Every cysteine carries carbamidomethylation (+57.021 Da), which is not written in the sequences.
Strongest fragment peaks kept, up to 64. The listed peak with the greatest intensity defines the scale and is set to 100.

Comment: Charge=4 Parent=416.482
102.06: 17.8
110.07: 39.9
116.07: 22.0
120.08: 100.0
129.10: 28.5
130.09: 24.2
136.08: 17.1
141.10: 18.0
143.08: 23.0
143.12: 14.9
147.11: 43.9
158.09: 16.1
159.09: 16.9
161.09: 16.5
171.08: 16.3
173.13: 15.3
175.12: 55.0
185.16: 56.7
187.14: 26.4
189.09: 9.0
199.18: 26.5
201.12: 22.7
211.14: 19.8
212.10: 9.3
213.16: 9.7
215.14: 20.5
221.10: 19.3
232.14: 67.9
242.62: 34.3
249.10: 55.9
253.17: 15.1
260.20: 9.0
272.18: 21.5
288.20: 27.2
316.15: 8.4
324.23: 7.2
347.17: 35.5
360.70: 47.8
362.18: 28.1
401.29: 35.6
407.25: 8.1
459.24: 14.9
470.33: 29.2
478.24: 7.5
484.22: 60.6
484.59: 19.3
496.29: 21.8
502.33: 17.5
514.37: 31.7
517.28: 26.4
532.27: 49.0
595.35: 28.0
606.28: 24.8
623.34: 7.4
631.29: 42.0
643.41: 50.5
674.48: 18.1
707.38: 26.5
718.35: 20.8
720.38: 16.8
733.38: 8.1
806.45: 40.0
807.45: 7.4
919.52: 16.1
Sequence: IVIRPEPNLFHDGR
Probability correct: 0.99
Modifications: none; Formula: C75H119N23O20; Matched intensity: 39%; Bonds covered: 9 of 13; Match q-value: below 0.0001; Protein: Laminin subunit alpha-2 (LAMA2, P24043); Residues: 2609-2622; Protein's organism: Homo sapiens; Observed mass: 1661.899 Da; Order not fixed by the main ion series: I3-P5, P7-L9
Peaks accounted for: 102.06 immonium E | 110.07 immonium H | 120.08 immonium F | 158.09 y1-NH3 | 175.12 y1 | 185.16 a2 | 213.16 b2 | 232.14 y2 | 242.62 y4++ | 316.15 y5++ | 347.17 y3 | 362.18 y9+++ | 478.24 y8++ | 484.22 y4 | 496.29 IRPE internal | 517.28 y13+++ | 631.29 y5 | 707.38 b12-H2O++

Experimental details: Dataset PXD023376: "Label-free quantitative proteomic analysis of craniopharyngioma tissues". Material from Homo sapiens was analysed. Conditions of this sample: material: tumor tissue; clinical group: adamantinomatous craniopharyngioma. Digested with trypsin. Acquired on Q Exactive Plus with HCD.